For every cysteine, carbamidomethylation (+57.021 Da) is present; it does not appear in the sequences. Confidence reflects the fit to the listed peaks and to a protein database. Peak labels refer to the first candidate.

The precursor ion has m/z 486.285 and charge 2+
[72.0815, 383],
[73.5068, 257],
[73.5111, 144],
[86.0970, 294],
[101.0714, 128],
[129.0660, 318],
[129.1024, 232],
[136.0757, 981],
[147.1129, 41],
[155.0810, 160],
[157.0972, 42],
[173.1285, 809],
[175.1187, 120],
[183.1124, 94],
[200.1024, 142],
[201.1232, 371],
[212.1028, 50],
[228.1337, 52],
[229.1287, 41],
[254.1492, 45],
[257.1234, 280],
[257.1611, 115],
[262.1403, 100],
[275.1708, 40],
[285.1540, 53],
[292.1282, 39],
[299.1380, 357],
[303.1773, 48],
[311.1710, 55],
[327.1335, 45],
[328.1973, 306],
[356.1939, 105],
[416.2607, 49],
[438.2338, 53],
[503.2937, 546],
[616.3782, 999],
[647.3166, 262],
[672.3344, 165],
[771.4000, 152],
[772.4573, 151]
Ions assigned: 175.1187 y1 +R, 303.1773 y2 +Q, 416.2607 y3 +I, 503.2937 y4 +S, 616.3782 y5 +L, 772.4573 y7 +GV, 129.0660 b2 +AG, 200.1024 b3 +A, 257.1234 b4 +G, 356.1939 b5 +V, 101.0714 a2, 229.1287 a4, 328.1973 a5, 129.1024 internal GV-CO, 157.0972 internal GV, 173.1285 internal LS-CO, 183.1124 internal LS-H2O, 201.1232 internal LS, 228.1337 internal AGV, 285.1540 internal GAGV, 72.0815 Imm-V, 86.0970 Imm-L/I
Shortlist: {"AGAGVLSIQR": 0.99}
Chemical formula: C41H74N14O13
Share of listed intensity explained: 65%
Bonds covered: 8 of 9
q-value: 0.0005
Protein match: Uncharacterized protein (NEMVEDRAFT_v1g242245, A7S1R9)
Residues: 315-324
Measured neutral mass: 970.555 Da
Residues the ladder does not order: A1-G2

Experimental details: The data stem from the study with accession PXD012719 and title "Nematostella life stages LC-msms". The biological material was derived from Nematostella vectensis. Enzymatic digestion was performed using trypsin. MS/MS acquired on Q Exactive. Processing: isotope clusters collapsed and converted to charge 1; other peaks left as measured.